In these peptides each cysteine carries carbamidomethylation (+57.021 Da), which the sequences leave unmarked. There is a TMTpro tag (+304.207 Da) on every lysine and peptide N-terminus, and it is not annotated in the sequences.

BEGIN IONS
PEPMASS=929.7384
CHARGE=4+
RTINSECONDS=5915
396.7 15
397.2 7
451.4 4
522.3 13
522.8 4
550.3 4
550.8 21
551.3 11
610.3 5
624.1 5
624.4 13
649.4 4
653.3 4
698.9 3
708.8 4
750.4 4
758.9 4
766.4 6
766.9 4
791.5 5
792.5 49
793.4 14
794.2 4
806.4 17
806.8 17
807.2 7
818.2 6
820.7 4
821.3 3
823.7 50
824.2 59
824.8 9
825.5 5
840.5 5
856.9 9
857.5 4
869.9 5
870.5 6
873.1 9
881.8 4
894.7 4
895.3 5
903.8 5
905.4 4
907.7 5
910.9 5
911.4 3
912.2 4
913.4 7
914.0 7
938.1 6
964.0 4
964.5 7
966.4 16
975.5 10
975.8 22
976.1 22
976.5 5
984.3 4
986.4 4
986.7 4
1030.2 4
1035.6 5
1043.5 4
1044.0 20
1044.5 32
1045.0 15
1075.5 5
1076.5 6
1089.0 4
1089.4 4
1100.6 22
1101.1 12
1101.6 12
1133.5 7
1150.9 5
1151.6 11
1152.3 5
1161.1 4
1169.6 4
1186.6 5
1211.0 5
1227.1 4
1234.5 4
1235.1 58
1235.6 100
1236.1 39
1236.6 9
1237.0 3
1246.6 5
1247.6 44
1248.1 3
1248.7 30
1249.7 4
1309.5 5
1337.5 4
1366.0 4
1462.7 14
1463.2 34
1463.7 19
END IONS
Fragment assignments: 451.4 -> y1 +K | 792.5 -> y4 +PDE | 396.7 -> y4 2+ | 964.0 -> y15 2+ | 1044.5 -> y16 2+ +C | 1101.1 -> y17 2+ +I | 1235.6 -> y20 2+ +PAT | 824.2 -> y20 3+ | 873.1 -> y21 3+ +F | 1337.5 -> y22 2+ +G | 653.3 -> b3 +SNF | 766.4 -> b4 +L | 823.7 -> b5 +G | 986.7 -> b6 +Y | 1043.5 -> b7 +G | 522.3 -> b7 2+ | 1247.6 -> b9 +GF | 624.4 -> b9 2+ | 1463.2 -> b25 2+ | 806.4 -> b5-NH3 | 550.8 -> b8 2+ or y7 2+ | 1151.6 -> y18 2+ or b19-H2O 2+ | 793.4 -> y4 isotope
Peptide: SNFLGYGGFPATICTSVNEVVVHGIPDEK
Assignment confidence: secure, 99%
Runners-up: none found
Mods: only the fixed ones
Calculated mass: 3714.9213 Da
Precursor mass error: +0.9 ppm
Intensity explained: 45%
From protein: Methionine aminopeptidase (map, A0ABY3WDY3)
Location: 55-83
Species: Streptomyces formicae
Observed mass: 3714.924 Da
Residues whose order the peaks leave open: S1-F3, P10-T12, T15-I25, P26-E28

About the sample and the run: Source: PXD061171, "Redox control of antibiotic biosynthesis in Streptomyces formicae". Species of origin: Streptomyces formicae. Sample conditions: material: whole-cell biomass; medium: SFM agar; time: 5 days growth. Proteins were subjected to digestion with trypsin. Fragmentation: CID; instrument: Orbitrap Eclipse. Low-resolution MS/MS; allow 0.5 m/z on fragment masses.